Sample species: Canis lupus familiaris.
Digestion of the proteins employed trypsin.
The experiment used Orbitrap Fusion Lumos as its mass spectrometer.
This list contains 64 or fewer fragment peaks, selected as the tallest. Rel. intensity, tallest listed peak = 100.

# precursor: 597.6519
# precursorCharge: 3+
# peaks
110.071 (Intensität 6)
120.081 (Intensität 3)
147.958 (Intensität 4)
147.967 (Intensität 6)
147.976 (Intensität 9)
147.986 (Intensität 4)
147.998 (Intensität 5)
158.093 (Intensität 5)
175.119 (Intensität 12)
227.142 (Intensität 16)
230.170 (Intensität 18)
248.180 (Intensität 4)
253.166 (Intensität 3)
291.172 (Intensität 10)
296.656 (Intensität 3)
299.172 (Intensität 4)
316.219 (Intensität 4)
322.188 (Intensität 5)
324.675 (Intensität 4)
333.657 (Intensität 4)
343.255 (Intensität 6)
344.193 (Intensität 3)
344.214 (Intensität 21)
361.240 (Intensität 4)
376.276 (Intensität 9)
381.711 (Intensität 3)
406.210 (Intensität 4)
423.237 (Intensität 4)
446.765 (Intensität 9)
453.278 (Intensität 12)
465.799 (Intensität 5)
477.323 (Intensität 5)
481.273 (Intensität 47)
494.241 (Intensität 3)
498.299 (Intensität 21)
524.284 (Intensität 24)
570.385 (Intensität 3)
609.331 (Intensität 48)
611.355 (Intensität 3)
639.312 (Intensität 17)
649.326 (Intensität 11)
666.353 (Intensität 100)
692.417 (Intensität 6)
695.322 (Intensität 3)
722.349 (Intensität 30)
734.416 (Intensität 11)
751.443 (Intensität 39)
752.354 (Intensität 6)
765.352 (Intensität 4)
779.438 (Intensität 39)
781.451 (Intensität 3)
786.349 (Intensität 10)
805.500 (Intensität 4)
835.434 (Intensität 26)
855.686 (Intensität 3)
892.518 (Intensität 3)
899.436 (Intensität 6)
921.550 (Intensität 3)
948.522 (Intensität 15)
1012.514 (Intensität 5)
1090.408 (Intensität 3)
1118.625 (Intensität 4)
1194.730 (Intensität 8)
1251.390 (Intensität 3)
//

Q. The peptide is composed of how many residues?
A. Peptide length = 13 residues.

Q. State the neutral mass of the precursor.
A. Result 1789.934 Da; calc: (m/z − 1.00728) × 3.

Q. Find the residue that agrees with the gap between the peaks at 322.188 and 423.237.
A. Spacing 101.049 -> threonine (T), residue mass 101.048.

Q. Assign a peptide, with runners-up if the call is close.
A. [TMT6plex]-NHQGLLLM[Oxidation]DTTFR (99%)

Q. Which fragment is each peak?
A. 175.119 = y1, 322.188 = y2, 423.237 = y3, 524.284 = y4, 639.312 = y5, 786.349 = y6, 899.436 = y7, 1012.514 = y8, 344.214 = b1, 481.273 = b2, 609.331 = b3, 666.353 = b4, 779.438 = b5, 892.518 = b6, 446.765 = b6^2+, 158.093 = y1-NH3, 406.210 = y3-NH3, 722.349 = y6-CH4SO, 835.434 = y7-CH4SO, 948.522 = y8-CH4SO, 1118.625 = y10-CH4SO, 296.656 = b3-NH3^2+, 649.326 = b4-NH3, 324.675 = b4-H2O^2+, 381.711 = b5-NH3^2+, 316.219 = a1, 453.278 = a2, 751.443 = a5, 299.172 = int. QGL, 110.071 = immonium H, 120.081 = immonium F, 230.170 = tag ion

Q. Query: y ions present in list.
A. y1, y2, y3, y4, y5, y6, y7 and y8.

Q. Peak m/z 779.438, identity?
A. At m/z 779.438: b5, corresponding to the first 5 residues (NHQGL), charge 1+.